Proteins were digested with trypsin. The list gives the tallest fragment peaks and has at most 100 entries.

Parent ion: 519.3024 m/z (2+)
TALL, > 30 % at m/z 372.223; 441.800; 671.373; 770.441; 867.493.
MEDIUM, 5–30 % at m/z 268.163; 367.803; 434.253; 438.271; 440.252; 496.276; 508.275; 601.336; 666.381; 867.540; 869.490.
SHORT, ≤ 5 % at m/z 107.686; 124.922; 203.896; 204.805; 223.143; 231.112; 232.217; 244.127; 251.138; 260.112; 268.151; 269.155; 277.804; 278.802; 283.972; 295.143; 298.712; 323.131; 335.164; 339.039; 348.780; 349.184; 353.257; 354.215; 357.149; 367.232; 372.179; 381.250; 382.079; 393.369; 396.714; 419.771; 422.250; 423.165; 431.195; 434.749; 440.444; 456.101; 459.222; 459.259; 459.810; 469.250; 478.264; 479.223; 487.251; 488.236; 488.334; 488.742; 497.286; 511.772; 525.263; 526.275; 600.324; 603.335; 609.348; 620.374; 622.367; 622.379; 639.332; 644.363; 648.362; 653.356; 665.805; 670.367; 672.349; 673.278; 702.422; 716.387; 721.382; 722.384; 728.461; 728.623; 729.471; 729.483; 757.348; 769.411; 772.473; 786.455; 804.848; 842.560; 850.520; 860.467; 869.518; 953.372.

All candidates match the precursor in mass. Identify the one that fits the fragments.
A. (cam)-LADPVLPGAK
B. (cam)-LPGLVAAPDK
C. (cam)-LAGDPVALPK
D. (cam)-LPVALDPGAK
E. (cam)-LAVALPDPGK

D, sequence (cam)-LPVALDPGAK. Series b and y, matched ions: 4 for A, 7 for B, 2 for C, 11 for D and 2 for E.

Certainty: high
Fragment matches: y(5)^2+ (244.127), b(2) (268.163), y(4)-H2O (354.215), b(3) (367.232), y(4) (372.223), int(PVAL) (381.250), y(9)^2+ (434.253), b(4) (438.271), y(5) (487.251), int(PVALD) (496.276), y(7)-H2O (653.356), b(6) (666.381), y(7) (671.373), y(8) (770.441), y(9) (867.493)